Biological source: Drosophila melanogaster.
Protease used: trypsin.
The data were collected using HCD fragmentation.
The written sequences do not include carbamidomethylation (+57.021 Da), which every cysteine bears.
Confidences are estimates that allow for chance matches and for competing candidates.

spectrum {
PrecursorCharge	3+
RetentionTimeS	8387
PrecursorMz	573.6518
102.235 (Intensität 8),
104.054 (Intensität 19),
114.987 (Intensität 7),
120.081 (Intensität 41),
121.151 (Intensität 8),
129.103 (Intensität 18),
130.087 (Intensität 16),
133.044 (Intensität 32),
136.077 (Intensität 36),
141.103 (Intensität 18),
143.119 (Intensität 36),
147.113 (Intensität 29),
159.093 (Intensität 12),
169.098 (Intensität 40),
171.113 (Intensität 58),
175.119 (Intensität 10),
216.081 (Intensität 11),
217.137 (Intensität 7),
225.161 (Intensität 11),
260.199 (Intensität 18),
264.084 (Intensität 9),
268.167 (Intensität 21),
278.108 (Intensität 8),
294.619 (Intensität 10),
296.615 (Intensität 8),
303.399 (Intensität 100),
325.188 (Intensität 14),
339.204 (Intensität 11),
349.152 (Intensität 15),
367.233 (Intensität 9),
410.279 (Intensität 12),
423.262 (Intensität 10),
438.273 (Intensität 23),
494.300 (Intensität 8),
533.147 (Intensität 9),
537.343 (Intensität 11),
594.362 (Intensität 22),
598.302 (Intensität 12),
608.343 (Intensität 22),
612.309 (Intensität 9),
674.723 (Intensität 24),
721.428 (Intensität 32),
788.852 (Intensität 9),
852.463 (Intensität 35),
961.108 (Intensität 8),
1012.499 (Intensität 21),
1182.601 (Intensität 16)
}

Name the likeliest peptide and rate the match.
VAVPAVGLCMLNAYLK (98%)

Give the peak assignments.
104.054 immonium M, 129.103 y1-18, 130.087 y1-17, 133.044 immonium C(cam), 136.077 immonium Y, 141.103 int. PA-28, 143.119 a2, 147.113 y1, 169.098 int. PA, 171.113 b2, 260.199 y2, 268.167 int. AVP, 325.188 int. PAVG, 339.204 int. AVPA, 349.152 int. NAY, 367.233 b4, 410.279 a5, 423.262 y3, 438.273 b5, 494.300 y4, 537.343 b6, 594.362 b7, 598.302 int. PAVGLC, 608.343 y5, 721.428 y6, 852.463 y7, 1012.499 y8, 1182.601 y10

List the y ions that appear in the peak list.
y1, y2, y3, y4, y5, y6, y7, y8 and y10.